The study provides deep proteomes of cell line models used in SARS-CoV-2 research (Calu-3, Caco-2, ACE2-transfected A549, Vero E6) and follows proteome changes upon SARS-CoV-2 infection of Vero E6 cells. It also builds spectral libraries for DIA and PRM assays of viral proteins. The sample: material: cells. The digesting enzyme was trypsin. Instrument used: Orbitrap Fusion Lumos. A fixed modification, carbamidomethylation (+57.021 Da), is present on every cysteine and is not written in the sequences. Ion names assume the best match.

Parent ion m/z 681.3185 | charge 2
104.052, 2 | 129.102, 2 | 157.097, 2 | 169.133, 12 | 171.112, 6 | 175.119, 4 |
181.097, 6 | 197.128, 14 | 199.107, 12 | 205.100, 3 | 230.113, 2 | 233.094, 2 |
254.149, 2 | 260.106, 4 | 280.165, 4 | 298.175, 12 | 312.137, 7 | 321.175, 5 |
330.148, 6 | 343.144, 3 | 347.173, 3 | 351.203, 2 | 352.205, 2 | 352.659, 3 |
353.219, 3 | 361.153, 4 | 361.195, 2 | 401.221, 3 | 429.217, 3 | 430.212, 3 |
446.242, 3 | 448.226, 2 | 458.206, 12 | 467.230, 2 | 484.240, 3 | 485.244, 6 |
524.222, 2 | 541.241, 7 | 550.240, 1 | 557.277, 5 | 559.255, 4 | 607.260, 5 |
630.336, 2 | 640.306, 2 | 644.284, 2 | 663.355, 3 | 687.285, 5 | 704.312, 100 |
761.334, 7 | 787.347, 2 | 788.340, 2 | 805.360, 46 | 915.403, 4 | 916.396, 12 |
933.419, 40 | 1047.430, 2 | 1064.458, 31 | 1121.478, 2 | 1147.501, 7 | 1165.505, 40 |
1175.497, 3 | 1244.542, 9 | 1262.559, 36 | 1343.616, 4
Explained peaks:
175.12: y1 +R
550.24: y5
607.26: y6 +G
704.31: y7 +P
352.66: y7 2+
805.36: y8 +T
933.42: y9 +Q
1064.46: y10 +M
1165.51: y11 +T
1262.56: y12 +P
197.13: b2 +VP
298.18: b3 +T
429.22: b4 +M
557.28: b5 +Q
687.29: y7-NH3
787.35: y8-H2O
788.34: y8-NH3
915.40: y9-H2O
916.40: y9-NH3
458.21: y9-H2O 2+
1047.43: y10-NH3
524.22: y10-NH3 2+
1147.50: y11-H2O
1244.54: y12-H2O
280.17: b3-H2O
640.31: b6-H2O
169.13: a2
401.22: a4
171.11: int(PT-CO)
181.10: int(PT-H2O)
199.11: int(PT)
205.10: int(TM-CO)
230.11: int(QT)
233.09: int(TM)
260.11: int(MQ)
312.14: int(PTM-H2O)
330.15: int(PTM)
343.14: int(TMQ-H2O)
361.15: int(TMQ)
559.26: int(PTMQT)
104.05: imm. M
Rank 1: VPTMQTPGSCGAR [0.99]
PTMs: only the fixed ones
Molecular formula: C54H92N18O19S2
Calculated monoisotopic mass: 1360.6228 Da
Neutral mass: 1360.622 Da
Residues whose order the peaks leave open: S9-A12